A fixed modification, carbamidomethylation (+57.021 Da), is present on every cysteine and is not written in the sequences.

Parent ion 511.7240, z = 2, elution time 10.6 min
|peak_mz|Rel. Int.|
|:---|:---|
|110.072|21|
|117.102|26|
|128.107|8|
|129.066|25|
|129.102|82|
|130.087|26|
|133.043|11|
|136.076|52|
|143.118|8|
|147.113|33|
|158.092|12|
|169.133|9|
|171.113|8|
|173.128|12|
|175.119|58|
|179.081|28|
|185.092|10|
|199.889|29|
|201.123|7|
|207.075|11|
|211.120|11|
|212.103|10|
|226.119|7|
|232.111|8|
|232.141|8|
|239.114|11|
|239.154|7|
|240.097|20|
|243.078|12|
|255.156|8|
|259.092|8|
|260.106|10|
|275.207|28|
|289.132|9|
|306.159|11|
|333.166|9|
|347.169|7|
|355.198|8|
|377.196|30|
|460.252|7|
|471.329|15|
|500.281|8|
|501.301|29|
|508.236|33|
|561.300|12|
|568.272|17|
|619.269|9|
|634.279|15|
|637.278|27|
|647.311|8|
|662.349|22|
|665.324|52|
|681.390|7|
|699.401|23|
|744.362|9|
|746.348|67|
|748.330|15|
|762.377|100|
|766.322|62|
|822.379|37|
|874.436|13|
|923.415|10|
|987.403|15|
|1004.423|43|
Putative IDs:
* QQEEMAMR | 99%
Elemental formula: C39H67N13O15S2; Calculated monoisotopic mass: 1021.4321 Da; Mass error: +1.3 ppm; Bonds covered: 6 of 7; Protein's organism: Apis mellifera
Peak labels:
766.322 → y6+
175.119 → y1+
508.236 → y4+
377.196 → y3+
637.278 → y5+
240.097 → b2-NH3+
158.092 → y1-NH3+
239.114 → b2-H2O+
306.159 → y2+
619.269 → y5-H2O+
289.132 → y2-NH3+

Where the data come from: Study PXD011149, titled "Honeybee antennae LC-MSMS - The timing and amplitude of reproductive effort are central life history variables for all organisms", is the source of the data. Sample from Apis mellifera. Proteins were proteolysed with trypsin. What were the spectra measured on? Q Exactive.